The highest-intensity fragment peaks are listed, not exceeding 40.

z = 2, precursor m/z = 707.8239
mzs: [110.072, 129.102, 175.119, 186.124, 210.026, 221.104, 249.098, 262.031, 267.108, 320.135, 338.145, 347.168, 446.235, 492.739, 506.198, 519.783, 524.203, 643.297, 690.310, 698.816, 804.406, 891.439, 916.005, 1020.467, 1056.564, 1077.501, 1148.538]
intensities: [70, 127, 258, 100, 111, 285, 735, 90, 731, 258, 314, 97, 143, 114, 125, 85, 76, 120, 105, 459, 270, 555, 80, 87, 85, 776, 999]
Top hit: EHAGESGGMIVGDR
Probability correct: 0.99
Formula: C56H91N19O22S | Calculated mass: 1413.6307 Da | Bond coverage: 9 of 13 | Species: Pseudomonas aeruginosa | Neutral mass: 1413.633 Da | Order not fixed by the main ion series: G7-I10, G12-D13
Peak assignments:
- 175.119: y1+
- 347.168: y3+
- 446.235: y4+
- 804.406: y8+
- 891.439: y9+
- 1020.467: y10+
- 1077.501: y11+
- 1148.538: y12+
- 643.297: y13++
- 267.108: b2+
- 338.145: b3+
- 524.203: b5+
- 249.098: b2-H2O+
- 320.135: b3-H2O+
- 506.198: b5-H2O+
- 698.816: precursor-H2O++
- 110.072: imm H

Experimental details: The sample originates from Pseudomonas aeruginosa PAO1. Sample conditions: strain: PAO1; material: cell lysate; medium: iron-starvation medium. The proteins underwent trypsin digestion. Instrument of acquisition: Q Exactive.